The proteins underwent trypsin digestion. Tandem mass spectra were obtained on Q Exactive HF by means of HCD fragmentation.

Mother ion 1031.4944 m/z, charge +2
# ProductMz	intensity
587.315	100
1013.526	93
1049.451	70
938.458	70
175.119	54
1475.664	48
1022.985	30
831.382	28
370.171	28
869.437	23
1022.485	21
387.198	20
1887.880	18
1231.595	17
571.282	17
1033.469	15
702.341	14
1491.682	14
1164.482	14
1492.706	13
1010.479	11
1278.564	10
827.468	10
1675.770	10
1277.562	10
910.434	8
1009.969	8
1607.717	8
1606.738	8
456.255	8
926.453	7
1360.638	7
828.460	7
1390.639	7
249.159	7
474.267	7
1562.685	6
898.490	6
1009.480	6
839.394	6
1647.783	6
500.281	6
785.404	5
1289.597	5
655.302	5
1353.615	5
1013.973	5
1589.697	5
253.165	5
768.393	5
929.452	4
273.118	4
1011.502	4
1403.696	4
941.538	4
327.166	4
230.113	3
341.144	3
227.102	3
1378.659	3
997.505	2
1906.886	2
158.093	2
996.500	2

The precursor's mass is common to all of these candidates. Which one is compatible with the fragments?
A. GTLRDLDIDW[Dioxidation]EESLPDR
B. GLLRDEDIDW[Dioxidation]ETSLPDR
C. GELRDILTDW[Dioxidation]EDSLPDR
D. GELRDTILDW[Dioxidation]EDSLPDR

Option D, GELRDTILDW[Dioxidation]EDSLPDR. Matched b and y ions: 8 for A, 8 for B, 21 for C and 24 for D.

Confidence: good, 90%
Peak labels: 175.12 = y1; 387.20 = y3; 500.28 = y4; 587.32 = y5; 702.34 = y6; 831.38 = y7; 1049.45 = y8; 1164.48 = y9; 1277.56 = y10; 1390.64 = y11; 1491.68 = y12; 1606.74 = y13; 938.46 = y15 2+; 456.26 = b4; 571.28 = b5; 785.40 = b7; 898.49 = b8; 1013.53 = b9; 1231.60 = b10; 1360.64 = b11; 1475.66 = b12; 1562.69 = b13; 1675.77 = b14; 1887.88 = b16; 158.09 = y1-NH3; 273.12 = y2-NH3; 370.17 = y3-NH3; 1589.70 = y13-NH3; 929.45 = y15-H2O 2+; 655.30 = b6-NH3; 768.39 = b7-NH3; 996.50 = b9-NH3; 1647.78 = a14; 1022.49 = p-H2O 2+; 1022.99 = p-NH3 2+; 997.51 = b9-NH3 isotope; 1278.56 = y10 isotope